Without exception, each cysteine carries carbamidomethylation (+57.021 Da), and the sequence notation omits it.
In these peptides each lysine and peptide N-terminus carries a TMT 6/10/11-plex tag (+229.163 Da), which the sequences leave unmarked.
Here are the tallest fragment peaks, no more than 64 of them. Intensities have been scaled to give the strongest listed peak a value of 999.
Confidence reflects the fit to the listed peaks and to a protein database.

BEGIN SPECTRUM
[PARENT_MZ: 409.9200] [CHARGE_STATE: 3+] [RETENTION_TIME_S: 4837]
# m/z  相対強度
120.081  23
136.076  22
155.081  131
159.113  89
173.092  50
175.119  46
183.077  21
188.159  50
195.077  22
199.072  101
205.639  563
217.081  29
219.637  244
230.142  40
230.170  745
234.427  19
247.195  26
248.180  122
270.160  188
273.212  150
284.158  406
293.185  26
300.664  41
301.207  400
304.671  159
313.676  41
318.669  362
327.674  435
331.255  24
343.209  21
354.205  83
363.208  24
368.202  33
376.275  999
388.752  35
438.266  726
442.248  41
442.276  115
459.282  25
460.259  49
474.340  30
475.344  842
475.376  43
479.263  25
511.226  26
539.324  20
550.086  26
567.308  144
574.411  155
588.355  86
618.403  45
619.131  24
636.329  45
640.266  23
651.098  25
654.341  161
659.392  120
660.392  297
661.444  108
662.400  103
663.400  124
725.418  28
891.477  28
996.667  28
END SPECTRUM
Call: AHESVVK (99%)
Precursor error: -0.6 ppm
Explained intensity: 66%
Backbone bonds with an ion: 6 of 6
What each peak is: 199.072 -> ES-H2O internal | 217.081 -> ES internal | 219.637 -> b2++ | 230.170 -> whole tag | 273.212 -> a1 | 284.158 -> b3++ | 301.207 -> b1 | 318.669 -> b4-H2O++ | 327.674 -> b4++ | 368.202 -> b5-H2O++ | 376.275 -> y1 | 438.266 -> b2 | 475.344 -> y2 | 567.308 -> b3 | 574.411 -> y3 | 636.329 -> b4-H2O | 654.341 -> b4 | 661.444 -> y4

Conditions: Sample: Homo sapiens. Sample conditions: material: lung tissue; clinical group: never-smoker lung adenocarcinoma without EGFR or ALK alteration; extract: tryptic peptides, high-pH reversed-phase fraction, global proteome; fraction: 14. Protease: trypsin. The fragmentation method was HCD, and the measurements were made on Q Exactive.